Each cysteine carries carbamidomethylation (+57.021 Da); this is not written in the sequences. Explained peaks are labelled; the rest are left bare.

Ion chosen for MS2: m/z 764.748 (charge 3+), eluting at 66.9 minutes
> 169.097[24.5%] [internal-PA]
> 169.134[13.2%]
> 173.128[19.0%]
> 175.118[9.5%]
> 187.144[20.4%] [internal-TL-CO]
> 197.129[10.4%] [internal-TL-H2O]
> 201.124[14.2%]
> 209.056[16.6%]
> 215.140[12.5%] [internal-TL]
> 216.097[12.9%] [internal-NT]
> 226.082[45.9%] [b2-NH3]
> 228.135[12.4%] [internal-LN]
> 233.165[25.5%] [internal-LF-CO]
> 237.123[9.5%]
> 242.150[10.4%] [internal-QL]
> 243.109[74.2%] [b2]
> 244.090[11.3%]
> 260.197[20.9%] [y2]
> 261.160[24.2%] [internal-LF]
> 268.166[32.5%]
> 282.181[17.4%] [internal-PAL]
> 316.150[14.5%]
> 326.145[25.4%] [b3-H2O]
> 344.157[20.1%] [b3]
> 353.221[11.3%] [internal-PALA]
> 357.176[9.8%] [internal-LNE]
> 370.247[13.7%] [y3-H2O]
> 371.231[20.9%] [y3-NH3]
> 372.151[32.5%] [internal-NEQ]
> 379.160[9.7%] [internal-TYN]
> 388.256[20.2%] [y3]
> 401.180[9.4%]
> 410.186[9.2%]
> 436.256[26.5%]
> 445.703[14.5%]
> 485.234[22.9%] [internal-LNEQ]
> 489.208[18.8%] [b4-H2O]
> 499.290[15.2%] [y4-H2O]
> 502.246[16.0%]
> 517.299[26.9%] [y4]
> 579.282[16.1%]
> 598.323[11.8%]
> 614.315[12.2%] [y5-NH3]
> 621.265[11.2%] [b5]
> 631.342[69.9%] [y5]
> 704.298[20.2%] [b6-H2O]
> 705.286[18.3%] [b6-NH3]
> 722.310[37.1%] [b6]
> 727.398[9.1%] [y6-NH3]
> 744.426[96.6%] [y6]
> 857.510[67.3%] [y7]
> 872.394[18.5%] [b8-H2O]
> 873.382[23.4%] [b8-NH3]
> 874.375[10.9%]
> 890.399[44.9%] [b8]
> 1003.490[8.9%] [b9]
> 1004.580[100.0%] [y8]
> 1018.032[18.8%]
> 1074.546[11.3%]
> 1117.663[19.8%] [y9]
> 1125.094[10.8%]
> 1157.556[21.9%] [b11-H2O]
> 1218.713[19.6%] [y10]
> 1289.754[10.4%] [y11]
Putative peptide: NQTYNTPALATLFLLNEQLK
How sure: secure
Other candidates: none found
Formula: C104H166N26O32
Calculated mass: 2291.2161 Da
Bonds covered: 15 of 19
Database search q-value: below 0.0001
Protein: Phosphoserine aminotransferase (serC, A0ABY6I9B9)
Protein's organism: Streptomyces peucetius
Neutral mass: 2291.222 Da

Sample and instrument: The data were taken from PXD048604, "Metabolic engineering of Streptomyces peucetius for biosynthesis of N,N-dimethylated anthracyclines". Biological source: Streptomyces peucetius subsp. caesius. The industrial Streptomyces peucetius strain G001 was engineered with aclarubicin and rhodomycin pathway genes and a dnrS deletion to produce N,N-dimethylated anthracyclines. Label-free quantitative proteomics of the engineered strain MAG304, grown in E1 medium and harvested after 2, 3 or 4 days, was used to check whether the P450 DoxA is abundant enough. Digested with trypsin. How were the spectra acquired? On Q Exactive HF, using HCD.